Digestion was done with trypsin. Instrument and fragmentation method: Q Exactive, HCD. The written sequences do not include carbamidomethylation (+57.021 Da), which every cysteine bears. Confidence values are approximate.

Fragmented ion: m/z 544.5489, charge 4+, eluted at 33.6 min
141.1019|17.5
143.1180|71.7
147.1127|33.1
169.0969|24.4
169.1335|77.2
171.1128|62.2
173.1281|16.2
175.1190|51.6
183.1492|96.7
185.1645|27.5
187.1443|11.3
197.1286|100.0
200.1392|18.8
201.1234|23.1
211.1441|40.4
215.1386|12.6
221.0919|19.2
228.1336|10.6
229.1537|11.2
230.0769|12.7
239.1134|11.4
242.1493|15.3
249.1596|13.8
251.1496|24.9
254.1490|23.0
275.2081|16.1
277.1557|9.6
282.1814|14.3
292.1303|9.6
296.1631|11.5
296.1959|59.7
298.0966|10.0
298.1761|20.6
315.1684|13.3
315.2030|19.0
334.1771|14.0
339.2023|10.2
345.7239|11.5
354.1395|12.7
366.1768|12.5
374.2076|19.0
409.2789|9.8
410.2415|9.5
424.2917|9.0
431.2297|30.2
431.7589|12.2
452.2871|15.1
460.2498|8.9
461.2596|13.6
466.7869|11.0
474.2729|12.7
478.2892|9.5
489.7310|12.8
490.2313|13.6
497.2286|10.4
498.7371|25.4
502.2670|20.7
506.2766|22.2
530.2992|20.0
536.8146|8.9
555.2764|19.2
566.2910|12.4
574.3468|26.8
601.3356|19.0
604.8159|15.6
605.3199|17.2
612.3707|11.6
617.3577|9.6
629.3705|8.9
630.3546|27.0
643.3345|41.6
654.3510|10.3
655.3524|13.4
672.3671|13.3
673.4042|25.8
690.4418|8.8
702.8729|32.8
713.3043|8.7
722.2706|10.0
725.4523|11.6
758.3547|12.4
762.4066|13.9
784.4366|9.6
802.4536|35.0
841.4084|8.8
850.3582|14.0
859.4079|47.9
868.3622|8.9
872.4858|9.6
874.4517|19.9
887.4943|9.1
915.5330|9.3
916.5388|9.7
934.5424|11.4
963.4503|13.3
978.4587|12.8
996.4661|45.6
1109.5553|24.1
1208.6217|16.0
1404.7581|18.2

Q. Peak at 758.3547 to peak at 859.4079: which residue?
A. Between the peaks lies a gap of 101.0532, matching threonine (T), for which the residue mass is 101.0477.

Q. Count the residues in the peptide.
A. It has 20 residues.

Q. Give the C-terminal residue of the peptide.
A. Lysine [K].

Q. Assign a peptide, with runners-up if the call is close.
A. AVAPIYGVPVVLHTDHCAKK (0.99)

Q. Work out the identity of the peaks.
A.
143.12	a2
147.11	y1
171.11	b2
242.15	b3
254.15	int(GVP)
275.21	y2
282.18	int(API)
296.20	int(VPV)
334.18	int(IYG)
339.20	b4
354.14	int(HTD)
374.21	int(PIY)
409.28	int(PVVL)
424.29	a5
431.23	int(PIYG)
452.29	b5
489.73	y8-H2O++
490.23	y8-H2O++ 13C
497.23	int(HCAK)
498.74	y8++
506.28	y4
530.30	int(PIYGV)
555.28	y9++
604.82	y10++
605.32	y10++ 13C
643.33	y5
654.35	y11++
672.37	b7
702.87	y12++
758.35	y6
859.41	y7
978.46	y8-H2O
996.47	y8
1109.56	y9
1208.62	y10